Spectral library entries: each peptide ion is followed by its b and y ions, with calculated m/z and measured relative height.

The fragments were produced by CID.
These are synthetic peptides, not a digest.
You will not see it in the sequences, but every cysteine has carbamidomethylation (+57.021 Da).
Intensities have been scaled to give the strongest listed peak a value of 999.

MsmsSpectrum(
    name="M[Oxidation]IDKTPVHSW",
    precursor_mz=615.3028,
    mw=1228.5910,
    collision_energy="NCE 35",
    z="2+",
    msms={205.097: (196, "y1"), 261.127: (210, "b2"), 292.129: (338, "y2"), 303.152: (42, "b5(2+)"), 313.158: (33, "y5(2+)"), 376.154: (160, "b3"), 429.188: (369, "y3"), 469.742: (542, "b8(2+)"), 485.243: (103, "y8(2+)"), 504.249: (708, "b4"), 513.258: (999, "b9(2+)"), 528.257: (291, "y4"), 605.296: (122, "b5"), 625.309: (194, "y5"), 702.349: (103, "b6"), 726.357: (165, "y6"), 801.417: (363, "b7"), 854.452: (145, "y7"), 938.476: (286, "b8"), 969.479: (290, "y8"), 1025.508: (370, "b9"), 1082.563: (87, "y9")}
)

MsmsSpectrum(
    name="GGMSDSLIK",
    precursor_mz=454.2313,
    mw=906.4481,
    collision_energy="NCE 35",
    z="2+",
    msms={147.113: (123, "y1"), 246.091: (115, "b3"), 260.197: (107, "y2"), 288.174: (29, "y5(2+)"), 333.123: (125, "b4"), 373.281: (32, "y3"), 397.210: (612, "y7(2+)"), 425.721: (20, "y8(2+)"), 448.150: (23, "b5"), 460.313: (67, "y4"), 535.182: (25, "b6"), 575.340: (255, "y5"), 648.266: (78, "b7"), 662.372: (999, "y6"), 761.350: (322, "b8"), 793.412: (94, "y7")}
)

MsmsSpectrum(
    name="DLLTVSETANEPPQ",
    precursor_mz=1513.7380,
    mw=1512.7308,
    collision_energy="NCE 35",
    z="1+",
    msms={443.250: (1, "b4"), 470.225: (2, "y4"), 542.318: (3, "b5"), 584.267: (4, "y5"), 629.350: (2, "b6"), 655.305: (8, "y6"), 756.352: (16, "y7"), 758.393: (7, "b7"), 859.441: (15, "b8"), 885.395: (5, "y8"), 930.478: (22, "b9"), 972.427: (24, "y9"), 1044.521: (37, "b10"), 1071.495: (5, "y10"), 1172.543: (18, "y11"), 1173.563: (999, "b11"), 1270.616: (18, "b12"), 1285.627: (5, "y12"), 1367.669: (8, "b13"), 1398.711: (5, "y13")}
)

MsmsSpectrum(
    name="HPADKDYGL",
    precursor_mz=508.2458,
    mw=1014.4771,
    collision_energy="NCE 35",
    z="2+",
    msms={189.123: (16, "y2"), 211.095: (1, "b4(2+)"), 235.119: (255, "b2"), 275.143: (2, "b5(2+)"), 298.158: (4, "y5(2+)"), 306.156: (10, "b3"), 332.656: (10, "b6(2+)"), 352.187: (32, "y3"), 355.671: (8, "y6(2+)"), 391.190: (35, "y7(2+)"), 414.188: (89, "b7(2+)"), 421.183: (23, "b4"), 439.716: (999, "y8(2+)"), 442.698: (199, "b8(2+)"), 467.214: (9, "y4"), 549.278: (11, "b5"), 595.309: (32, "y5"), 664.305: (21, "b6"), 710.336: (61, "y6"), 781.373: (325, "y7"), 827.368: (13, "b7"), 878.425: (353, "y8"), 884.390: (10, "b8")}
)